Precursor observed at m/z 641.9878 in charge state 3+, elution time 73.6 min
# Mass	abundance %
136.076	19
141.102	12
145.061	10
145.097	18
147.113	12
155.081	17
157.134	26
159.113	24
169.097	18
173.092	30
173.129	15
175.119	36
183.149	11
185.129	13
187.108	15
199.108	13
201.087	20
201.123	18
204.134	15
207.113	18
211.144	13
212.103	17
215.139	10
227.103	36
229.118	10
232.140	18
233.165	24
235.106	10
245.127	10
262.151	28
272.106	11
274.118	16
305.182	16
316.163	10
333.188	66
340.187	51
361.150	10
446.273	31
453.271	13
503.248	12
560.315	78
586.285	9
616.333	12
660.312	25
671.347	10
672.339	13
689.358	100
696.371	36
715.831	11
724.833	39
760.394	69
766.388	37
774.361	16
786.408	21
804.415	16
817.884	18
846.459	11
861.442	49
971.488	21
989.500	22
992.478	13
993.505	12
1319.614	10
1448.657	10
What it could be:
  LPEIYTSMGATAENIASR, very strong
Elemental formula: C82H134N22O29S; Monoisotopic mass: 1922.9408 Da; Matched intensity: 62%; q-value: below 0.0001; Precursor neutral mass: 1922.942 Da; Order taken from the database: L1-P2, T6-S7
Fragment assignments:
mz,ion
136.076,Imm-Y
145.097,internal AT-CO
155.081,internal AT-H2O
157.134,internal IA-CO
173.092,internal AT
175.119,y1
183.149,a2
185.129,internal IA
199.108,internal PE-CO
201.087,internal AE
211.144,b2
227.103,internal PE
245.127,y2-NH3
262.151,y2
316.163,y3-NH3
333.188,y3
340.187,b3
446.273,y4
453.271,b4
503.248,internal PEIY
560.315,y5
616.333,b5
671.347,y6-H2O
689.358,y6
760.394,y7
786.408,b7-H2O
804.415,b7
861.442,y8
971.488,y10-H2O
989.500,y10
992.478,b9

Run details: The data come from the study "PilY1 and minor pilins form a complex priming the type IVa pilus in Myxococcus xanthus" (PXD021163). The sample was taken from Myxococcus xanthus DK 1622. The sample: strain: DK1622 derivative. The digestion used trypsin. Spectrometer: Q Exactive.